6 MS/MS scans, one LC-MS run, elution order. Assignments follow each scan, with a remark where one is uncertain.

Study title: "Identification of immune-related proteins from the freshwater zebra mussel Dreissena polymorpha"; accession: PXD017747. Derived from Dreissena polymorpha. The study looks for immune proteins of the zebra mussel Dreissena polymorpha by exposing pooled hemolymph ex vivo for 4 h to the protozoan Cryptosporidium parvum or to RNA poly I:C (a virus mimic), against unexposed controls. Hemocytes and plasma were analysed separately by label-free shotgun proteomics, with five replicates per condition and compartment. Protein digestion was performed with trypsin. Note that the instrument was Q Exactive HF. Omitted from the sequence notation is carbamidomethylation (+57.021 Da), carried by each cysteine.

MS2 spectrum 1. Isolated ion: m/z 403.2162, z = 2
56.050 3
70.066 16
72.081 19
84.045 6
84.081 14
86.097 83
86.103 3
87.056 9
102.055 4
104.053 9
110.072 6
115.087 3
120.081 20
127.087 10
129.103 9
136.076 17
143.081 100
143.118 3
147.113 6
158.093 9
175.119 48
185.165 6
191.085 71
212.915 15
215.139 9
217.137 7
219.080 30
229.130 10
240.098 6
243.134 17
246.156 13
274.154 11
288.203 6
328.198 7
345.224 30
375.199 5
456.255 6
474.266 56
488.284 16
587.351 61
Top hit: SMIEVAR
Certainty: fairly high
PTMs: none; Precursor neutral mass: 804.418 Da
Fragment ions: immonium L/I 86.097; a2+ 191.085; y5+ 587.351; y4+ 474.266; y1+ 175.119; y3+ 345.224; b2+ 219.080; immonium V 72.081; internal IE 243.134; y2+ 246.156; y2-NH3+ 229.130; internal IE-CO 215.139; immonium M 104.053; y1-NH3+ 158.093; y3-NH3+ 328.198; immonium E-H2O 84.045; y4-H2O+ 456.255; immonium E 102.055

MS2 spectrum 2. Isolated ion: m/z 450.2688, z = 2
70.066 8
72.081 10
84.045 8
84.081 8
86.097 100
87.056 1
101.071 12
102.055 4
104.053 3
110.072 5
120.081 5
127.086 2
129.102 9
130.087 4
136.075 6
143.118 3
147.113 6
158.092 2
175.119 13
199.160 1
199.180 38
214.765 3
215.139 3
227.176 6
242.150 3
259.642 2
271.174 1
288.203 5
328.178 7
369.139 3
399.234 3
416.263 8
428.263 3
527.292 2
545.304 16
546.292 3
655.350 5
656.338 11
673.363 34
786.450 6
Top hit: LLQEQLR
Certainty: fairly high
PTMs: none; Precursor neutral mass: 898.523 Da
Fragment ions: immonium L/I 86.097; a2+ 199.180; y5+ 673.363; y4+ 545.304; y1+ 175.119; immonium Q 101.071; y5-NH3+ 656.338; y3+ 416.263; immonium E-H2O 84.045; y5-H2O++ 328.178; b2+ 227.176; y6+ 786.450; y2+ 288.203; y5-H2O+ 655.350; immonium E 102.055; internal LQ 242.150; y3-NH3+ 399.234; y1-NH3+ 158.092; y4-H2O+ 527.292; y2-NH3+ 271.174

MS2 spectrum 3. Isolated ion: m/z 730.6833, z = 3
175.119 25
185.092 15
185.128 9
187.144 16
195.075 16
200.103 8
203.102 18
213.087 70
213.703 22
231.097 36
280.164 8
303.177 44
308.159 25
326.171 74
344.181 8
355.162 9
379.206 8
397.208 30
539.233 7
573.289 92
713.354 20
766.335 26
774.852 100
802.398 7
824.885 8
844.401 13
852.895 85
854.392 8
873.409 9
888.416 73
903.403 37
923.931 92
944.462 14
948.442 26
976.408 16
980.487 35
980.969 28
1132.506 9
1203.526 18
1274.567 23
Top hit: unknown
Precursor neutral mass: 2189.028 Da

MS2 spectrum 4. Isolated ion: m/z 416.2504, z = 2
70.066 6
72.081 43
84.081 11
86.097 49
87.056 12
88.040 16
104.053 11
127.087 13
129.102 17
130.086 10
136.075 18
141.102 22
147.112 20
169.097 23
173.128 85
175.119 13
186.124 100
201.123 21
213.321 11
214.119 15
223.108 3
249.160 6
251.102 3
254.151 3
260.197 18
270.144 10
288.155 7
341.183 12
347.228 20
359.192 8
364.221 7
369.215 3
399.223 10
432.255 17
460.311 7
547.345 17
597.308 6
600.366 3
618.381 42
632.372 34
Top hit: NVASLSLK
Certainty: fairly high
PTMs: none; Precursor neutral mass: 830.486 Da
Fragment ions: a2+ 186.124; internal SL-CO 173.128; immonium L/I 86.097; immonium V 72.081; y6+ 618.381; internal SL 201.123; y1+ 147.112; y3+ 347.228; y2+ 260.197; y1-H2O+ 129.102; y5+ 547.345; b2+ 214.119; a1+ 87.056; immonium K-NH3 84.081; internal SLS-H2O 270.144; y1-NH3+ 130.086; internal ASLS 359.192; y4+ 460.311; internal SLS 288.155; y6-H2O+ 600.366

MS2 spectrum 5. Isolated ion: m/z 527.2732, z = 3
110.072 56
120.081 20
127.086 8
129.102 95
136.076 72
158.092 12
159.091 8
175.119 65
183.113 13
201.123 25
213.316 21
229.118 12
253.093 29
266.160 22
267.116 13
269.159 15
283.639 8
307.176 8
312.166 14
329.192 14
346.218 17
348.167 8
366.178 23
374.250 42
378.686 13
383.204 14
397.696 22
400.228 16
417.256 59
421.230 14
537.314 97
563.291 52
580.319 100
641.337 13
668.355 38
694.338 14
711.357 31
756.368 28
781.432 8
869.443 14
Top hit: FIRM[Oxidation]FIRM[Oxidation]FMR
Certainty: very low
Also possible: FIRM[Oxidation]FIRMFM[Oxidation]R (very low)
The site of the modification is ambiguous.
Precursor neutral mass: 1578.798 Da
Fragment ions (first sequence): y1+ 175.119; b3+ 417.256; b5+ 711.357; y5+ 756.368; immonium F 120.081; b3-NH3+ 400.228; b5-NH3+ 694.338; y6+ 869.443; y5++ 378.686; y1-NH3+ 158.092

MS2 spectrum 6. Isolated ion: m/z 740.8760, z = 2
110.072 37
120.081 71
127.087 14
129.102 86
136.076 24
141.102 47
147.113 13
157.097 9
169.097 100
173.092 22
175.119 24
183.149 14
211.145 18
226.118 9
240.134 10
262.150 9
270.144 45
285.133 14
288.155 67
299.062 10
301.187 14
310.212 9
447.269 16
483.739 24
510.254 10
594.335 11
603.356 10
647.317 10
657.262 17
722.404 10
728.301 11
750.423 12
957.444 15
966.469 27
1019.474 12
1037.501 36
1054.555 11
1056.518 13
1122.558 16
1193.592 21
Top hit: not identified
Precursor neutral mass: 1479.737 Da